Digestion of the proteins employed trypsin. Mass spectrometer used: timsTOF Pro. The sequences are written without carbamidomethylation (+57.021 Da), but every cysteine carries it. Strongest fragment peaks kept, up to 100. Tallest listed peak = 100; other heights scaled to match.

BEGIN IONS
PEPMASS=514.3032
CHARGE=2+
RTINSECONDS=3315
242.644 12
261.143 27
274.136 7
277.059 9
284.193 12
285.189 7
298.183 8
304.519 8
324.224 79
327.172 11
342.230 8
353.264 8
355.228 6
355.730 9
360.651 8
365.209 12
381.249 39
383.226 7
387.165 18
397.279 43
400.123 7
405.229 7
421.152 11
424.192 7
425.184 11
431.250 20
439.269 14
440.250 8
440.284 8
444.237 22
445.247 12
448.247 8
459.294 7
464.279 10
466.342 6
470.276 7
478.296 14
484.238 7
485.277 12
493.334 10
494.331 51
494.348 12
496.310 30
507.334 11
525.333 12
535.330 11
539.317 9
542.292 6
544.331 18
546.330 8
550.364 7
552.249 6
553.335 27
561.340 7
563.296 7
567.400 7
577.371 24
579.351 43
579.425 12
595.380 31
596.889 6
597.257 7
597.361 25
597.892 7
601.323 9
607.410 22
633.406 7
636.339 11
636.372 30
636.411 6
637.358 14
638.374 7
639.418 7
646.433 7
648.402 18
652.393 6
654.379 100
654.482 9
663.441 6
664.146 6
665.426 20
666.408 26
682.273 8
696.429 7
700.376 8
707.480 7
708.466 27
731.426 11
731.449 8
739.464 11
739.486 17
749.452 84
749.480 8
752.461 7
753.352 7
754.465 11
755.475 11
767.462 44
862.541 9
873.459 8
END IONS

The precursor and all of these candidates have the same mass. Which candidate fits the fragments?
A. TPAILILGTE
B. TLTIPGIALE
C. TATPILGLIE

Option C. The number of matched b and y ions is 2 for A, 3 for B and 8 for C.

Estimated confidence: 98%
What each peak is: b7 654.379, b8-18 749.452, internal PIL 324.224, internal PILGL 494.331, b8 767.462, b6-18 579.351, internal ILGL 397.279, internal PILG 381.249, b7-18 636.372, y2 261.143, b6 597.361, internal PILGLI 607.410, y4 431.250, y5 544.331, internal ILG 284.193, y7 754.465, a8 739.464, b9-18 862.541, internal ATPI 383.226, b3 274.136